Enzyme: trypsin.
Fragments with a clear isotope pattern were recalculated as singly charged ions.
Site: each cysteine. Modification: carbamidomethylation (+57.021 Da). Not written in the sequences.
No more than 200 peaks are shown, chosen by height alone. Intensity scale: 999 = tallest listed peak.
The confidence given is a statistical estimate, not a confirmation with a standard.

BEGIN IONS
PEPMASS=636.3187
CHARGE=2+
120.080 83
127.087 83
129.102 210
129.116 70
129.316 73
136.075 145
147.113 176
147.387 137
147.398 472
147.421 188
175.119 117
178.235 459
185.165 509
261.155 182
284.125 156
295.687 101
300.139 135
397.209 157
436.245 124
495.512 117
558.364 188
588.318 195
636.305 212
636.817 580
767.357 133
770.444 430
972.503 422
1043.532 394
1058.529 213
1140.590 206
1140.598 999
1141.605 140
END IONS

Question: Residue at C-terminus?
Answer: It is lysine (K).

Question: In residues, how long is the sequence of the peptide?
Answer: 12 residues long.

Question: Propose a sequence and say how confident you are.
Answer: MPADSPDAILNK (0.99)

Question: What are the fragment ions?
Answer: 147.113 (y_1); 261.155 (y_2); 558.364 (y_5); 770.444 (y_7); 972.503 (y_9); 1043.532 (y_10); 1140.590 (y_11); 300.139 (b_3); 129.102 (y_1-H2O); 284.125 (internal PAD); 397.209 (internal PDAI)

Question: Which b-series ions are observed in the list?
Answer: b3.